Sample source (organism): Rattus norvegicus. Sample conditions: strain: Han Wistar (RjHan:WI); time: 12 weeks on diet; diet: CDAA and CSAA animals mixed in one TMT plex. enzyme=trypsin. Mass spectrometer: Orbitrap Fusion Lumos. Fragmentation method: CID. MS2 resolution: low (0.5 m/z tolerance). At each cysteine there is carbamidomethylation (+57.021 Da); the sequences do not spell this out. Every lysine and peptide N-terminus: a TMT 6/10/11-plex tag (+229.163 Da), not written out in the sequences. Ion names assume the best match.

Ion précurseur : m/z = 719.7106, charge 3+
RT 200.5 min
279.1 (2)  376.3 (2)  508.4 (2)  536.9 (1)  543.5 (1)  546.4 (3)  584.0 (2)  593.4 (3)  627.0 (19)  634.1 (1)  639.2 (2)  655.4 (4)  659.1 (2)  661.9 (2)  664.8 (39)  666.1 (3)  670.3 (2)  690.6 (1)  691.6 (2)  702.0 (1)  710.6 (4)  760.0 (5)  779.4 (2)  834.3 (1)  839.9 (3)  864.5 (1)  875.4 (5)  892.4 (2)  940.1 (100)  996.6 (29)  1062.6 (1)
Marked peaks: 940.1 is b(15)++, 996.6 is b(16)++, 760.0 is b(12)++, 875.4 is b(14)++, 710.6 is b(11)++, 839.9 is b(13)++, 593.4 is b(9)++, 279.1 is y(2), 508.4 is b(7)++, 661.9 is b(10)++
ID: QQLDSTIGIHPVCAEIF
Reliability: almost certain, 99%
PTMs: only the fixed ones; Calculated monoisotopic mass: 2156.1139 Da; Intensity explained: 63%; Taxon: Rattus norvegicus; Peptide ends: one end was not made by the enzyme